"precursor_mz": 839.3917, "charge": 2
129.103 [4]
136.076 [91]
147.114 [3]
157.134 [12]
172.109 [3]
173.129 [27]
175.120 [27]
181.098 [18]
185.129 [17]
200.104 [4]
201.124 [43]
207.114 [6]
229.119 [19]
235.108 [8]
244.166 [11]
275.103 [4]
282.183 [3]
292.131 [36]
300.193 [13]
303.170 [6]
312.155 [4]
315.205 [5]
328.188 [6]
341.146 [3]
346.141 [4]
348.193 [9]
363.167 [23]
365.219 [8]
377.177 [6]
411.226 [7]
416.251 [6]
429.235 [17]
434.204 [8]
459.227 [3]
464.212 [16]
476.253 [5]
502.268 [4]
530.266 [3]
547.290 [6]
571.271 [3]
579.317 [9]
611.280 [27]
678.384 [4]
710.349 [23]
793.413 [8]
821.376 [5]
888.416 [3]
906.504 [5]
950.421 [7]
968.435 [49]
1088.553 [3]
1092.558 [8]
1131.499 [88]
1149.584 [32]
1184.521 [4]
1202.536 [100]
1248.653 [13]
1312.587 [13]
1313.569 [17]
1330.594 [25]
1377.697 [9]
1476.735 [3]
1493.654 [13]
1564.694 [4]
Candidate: LAYQAYEEVFSSDR
Match confidence: 0.99
Close rivals: -
Mods: none | Molecular formula: C75H108N18O26 | Precursor mass error: +0.4 ppm | Explained intensity: 73% | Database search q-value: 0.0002 | Source protein: Transaldolase (tal2, A0ABY3ZE15) | Protein positions: 237-250 | Taxon: Streptomyces rimosus
Explained peaks:
129.103 [4] [unknown]
136.076 [91] [Y immonium]
147.114 [3] [unknown]
157.134 [12] [a_2]
172.109 [3] [int(QA-CO)]
173.129 [27] [unknown]
175.120 [27] [y_1]
181.098 [18] [unknown]
185.129 [17] [b_2]
200.104 [4] [int(QA)]
201.124 [43] [int(EV-CO)]
207.114 [6] [int(AY-CO)]
229.119 [19] [int(EV)]
235.108 [8] [int(AY)]
244.166 [11] [unknown]
275.103 [4] [unknown]
282.183 [3] [unknown]
292.131 [36] [int(YQ)]
300.193 [13] [unknown]
303.170 [6] [unknown]
312.155 [4] [unknown]
315.205 [5] [unknown]
328.188 [6] [unknown]
341.146 [3] [unknown]
346.141 [4] [unknown]
348.193 [9] [b_3]
363.167 [23] [int(AYQ)]
365.219 [8] [unknown]
377.177 [6] [y_3]
411.226 [7] [unknown]
416.251 [6] [unknown]
429.235 [17] [unknown]
434.204 [8] [int(AYQA)]
459.227 [3] [b_4-NH3]
464.212 [16] [y_4]
476.253 [5] [b_4]
502.268 [4] [unknown]
530.266 [3] [b_5-NH3]
547.290 [6] [b_5]
571.271 [3] [unknown]
579.317 [9] [unknown]
611.280 [27] [y_5]
678.384 [4] [unknown]
710.349 [23] [b_6]
793.413 [8] [unknown]
821.376 [5] [unknown]
888.416 [3] [unknown]
906.504 [5] [unknown]
950.421 [7] [b_8-H2O]
968.435 [49] [b_8]
1088.553 [3] [unknown]
1092.558 [8] [unknown]
1131.499 [88] [y_9]
1149.584 [32] [unknown]
1184.521 [4] [y_10-H2O]
1202.536 [100] [y_10]
1248.653 [13] [unknown]
1312.587 [13] [y_11-H2O]
1313.569 [17] [y_11-NH3]
1330.594 [25] [y_11]
1377.697 [9] [unknown]
1476.735 [3] [unknown]
1493.654 [13] [y_12]
1564.694 [4] [y_13]

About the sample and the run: This sample is of Streptomyces rimosus subsp. rimosus origin. Sample conditions: material: cells. The protease here was trypsin. Instrument of acquisition: Q Exactive HF. Charge deconvolution was applied to those fragments whose charge was readable.